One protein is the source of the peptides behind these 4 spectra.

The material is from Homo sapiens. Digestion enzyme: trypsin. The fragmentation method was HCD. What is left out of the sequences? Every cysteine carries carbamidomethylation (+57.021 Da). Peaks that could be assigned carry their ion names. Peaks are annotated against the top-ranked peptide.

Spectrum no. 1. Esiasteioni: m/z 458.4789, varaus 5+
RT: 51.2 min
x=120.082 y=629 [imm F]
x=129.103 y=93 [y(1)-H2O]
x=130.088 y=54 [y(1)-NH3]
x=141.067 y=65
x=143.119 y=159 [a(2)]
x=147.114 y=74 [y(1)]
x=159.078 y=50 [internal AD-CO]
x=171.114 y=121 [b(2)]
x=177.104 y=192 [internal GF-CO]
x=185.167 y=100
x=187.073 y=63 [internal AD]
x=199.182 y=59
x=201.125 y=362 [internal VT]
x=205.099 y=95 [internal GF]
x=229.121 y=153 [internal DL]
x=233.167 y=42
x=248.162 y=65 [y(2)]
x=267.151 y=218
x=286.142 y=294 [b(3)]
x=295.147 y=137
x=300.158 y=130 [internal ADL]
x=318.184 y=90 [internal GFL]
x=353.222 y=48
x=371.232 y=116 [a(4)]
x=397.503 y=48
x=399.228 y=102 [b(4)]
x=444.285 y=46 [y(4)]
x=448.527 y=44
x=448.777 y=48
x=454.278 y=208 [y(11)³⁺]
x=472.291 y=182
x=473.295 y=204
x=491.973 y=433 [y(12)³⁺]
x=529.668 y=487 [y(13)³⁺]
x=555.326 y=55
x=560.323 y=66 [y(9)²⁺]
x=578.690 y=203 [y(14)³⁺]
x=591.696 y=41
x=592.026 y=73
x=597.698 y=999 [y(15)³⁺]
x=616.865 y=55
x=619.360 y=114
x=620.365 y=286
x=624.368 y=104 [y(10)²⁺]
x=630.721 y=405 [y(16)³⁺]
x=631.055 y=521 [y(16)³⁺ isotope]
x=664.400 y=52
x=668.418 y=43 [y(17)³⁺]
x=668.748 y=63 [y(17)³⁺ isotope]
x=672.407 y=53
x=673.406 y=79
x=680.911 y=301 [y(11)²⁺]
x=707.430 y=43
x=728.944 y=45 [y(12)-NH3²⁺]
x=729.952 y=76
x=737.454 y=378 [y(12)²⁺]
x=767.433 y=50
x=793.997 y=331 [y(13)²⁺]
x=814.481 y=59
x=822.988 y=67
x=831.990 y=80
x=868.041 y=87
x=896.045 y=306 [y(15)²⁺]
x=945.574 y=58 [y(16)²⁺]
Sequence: VADLVGFLLLKYRAREPVTK
Reliability: 0.99

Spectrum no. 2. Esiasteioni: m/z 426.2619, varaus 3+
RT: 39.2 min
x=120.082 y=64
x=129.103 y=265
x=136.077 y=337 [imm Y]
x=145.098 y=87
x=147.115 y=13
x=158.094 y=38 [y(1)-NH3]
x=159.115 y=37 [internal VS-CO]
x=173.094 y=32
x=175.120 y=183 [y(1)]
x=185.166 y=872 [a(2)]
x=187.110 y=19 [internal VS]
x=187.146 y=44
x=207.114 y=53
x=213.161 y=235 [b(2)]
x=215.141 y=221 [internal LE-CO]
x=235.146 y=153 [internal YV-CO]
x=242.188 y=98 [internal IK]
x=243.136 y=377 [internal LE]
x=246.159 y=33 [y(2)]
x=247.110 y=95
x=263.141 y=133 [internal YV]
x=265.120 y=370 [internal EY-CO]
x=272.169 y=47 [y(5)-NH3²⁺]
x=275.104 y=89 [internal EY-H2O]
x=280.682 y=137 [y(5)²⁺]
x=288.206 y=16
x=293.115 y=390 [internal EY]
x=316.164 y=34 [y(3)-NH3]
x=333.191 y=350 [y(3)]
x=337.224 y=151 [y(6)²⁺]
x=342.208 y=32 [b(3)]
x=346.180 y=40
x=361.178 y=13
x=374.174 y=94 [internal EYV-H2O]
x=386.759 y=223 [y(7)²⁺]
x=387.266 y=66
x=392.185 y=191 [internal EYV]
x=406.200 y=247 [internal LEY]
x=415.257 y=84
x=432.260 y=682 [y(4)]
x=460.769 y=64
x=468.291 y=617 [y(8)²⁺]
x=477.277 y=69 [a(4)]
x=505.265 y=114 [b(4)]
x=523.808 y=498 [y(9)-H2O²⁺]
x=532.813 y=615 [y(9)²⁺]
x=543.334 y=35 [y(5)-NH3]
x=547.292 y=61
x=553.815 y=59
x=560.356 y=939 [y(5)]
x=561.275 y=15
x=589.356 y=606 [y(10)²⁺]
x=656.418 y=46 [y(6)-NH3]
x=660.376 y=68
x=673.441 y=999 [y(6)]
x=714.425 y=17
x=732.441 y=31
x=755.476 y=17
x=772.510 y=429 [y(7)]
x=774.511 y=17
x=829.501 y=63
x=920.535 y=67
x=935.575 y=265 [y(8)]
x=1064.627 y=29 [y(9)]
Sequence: VLEYVIKVSAR
Reliability: 0.99

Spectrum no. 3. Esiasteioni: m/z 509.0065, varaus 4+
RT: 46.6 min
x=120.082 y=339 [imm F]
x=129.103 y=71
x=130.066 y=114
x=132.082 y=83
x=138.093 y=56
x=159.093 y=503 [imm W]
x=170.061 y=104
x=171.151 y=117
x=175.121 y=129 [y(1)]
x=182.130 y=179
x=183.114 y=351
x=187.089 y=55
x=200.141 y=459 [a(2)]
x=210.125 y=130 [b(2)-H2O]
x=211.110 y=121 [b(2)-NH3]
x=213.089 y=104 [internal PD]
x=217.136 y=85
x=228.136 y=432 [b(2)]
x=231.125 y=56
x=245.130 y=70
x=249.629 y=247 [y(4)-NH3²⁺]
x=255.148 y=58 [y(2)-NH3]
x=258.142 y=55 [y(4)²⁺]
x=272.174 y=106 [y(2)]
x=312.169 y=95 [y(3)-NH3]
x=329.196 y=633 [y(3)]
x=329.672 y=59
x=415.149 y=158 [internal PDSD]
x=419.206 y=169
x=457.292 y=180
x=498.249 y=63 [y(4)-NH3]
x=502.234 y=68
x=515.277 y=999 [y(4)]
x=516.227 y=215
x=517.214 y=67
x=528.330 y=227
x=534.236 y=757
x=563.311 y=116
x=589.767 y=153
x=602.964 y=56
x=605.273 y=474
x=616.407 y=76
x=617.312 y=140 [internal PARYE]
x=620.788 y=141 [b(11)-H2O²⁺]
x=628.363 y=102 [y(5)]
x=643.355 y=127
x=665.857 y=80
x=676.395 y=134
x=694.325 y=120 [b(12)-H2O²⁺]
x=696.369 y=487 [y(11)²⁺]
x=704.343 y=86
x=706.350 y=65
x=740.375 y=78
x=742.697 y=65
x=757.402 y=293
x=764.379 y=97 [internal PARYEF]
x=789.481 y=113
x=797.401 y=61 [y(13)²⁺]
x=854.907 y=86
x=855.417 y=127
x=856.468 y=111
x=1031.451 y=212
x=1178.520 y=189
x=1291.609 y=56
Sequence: QVPDSDPARYEFLWGPR
Reliability: 0.98

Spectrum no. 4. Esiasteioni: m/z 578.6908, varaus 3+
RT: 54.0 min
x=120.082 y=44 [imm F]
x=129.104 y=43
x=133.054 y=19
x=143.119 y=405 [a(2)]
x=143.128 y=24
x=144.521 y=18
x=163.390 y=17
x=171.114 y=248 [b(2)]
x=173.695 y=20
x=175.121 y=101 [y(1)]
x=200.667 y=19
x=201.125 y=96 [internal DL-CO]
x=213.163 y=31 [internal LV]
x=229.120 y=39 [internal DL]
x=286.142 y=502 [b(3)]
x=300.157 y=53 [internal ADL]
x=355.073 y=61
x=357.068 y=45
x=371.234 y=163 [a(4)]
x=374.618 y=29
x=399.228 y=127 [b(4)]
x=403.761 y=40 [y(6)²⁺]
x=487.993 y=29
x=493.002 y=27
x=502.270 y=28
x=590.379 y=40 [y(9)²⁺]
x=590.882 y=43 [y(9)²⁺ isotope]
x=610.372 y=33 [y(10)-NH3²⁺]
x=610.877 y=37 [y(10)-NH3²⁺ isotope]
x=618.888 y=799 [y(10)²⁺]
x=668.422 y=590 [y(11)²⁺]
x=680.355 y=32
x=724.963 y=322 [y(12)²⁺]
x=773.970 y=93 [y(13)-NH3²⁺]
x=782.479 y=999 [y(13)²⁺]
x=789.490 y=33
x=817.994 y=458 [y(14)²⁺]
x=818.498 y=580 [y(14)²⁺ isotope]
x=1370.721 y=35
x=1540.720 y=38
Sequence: VADLVGFLLLKYRAR
Reliability: 0.99

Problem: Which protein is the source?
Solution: Melanoma-associated antigen 1 (MAGEA1, P43355).

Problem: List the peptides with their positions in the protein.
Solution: VADLVGFLLLKYRAR (106-120), VADLVGFLLLKYRAREPVTK (106-125), QVPDSDPARYEFLWGPR (253-269), VLEYVIKVSAR (279-289).

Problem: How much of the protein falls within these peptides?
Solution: The sequence coverage is 48 of 309 residues, equal to 16%.